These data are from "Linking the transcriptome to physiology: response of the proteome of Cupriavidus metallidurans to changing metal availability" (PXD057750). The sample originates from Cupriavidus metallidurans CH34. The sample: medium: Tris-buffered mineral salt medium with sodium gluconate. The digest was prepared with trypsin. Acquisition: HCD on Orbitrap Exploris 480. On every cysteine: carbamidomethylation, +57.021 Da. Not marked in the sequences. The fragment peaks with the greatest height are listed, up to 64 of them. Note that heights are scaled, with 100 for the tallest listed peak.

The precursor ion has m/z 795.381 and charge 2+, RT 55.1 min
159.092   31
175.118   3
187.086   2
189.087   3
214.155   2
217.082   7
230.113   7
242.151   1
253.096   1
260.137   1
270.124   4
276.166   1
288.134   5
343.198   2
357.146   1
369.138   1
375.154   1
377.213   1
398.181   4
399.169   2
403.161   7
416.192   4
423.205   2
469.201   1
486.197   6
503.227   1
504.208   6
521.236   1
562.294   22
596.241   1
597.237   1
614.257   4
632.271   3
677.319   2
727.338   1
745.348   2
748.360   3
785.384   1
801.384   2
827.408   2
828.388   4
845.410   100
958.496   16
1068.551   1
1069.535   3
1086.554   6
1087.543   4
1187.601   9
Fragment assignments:
  159.09 imm(W)
  175.12 y1
  189.09 a2
  214.16 internal QI-CO
  217.08 b2
  230.11 internal TQ
  242.15 internal QI
  260.14 internal WT-CO
  270.12 internal WT-H2O
  276.17 y2
  288.13 internal WT
  343.20 internal TQI
  377.21 y3
  398.18 internal WTQ-H2O
  403.16 b3
  416.19 internal WTQ
  423.21 y8(2+)
  469.20 internal PADGQ
  486.20 b4-H2O
  504.21 b4
  562.29 y5
  614.26 b5-H2O
  632.27 b5
  677.32 y6
  727.34 b6-H2O
  745.35 b6
  748.36 y7
  827.41 y8-H2O
  828.39 y8-NH3
  845.41 y8
  958.50 y9
  1068.55 y10-H2O
  1069.54 y10-NH3
  1086.55 y10
  1187.60 y11
Candidate: SEWTQIPADGQTTR - 0.99
Mods: none
Molecular formula: C67H104N20O25
Backbone bonds with an ion: 11 of 13
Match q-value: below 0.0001
Protein's organism: Cupriavidus metallidurans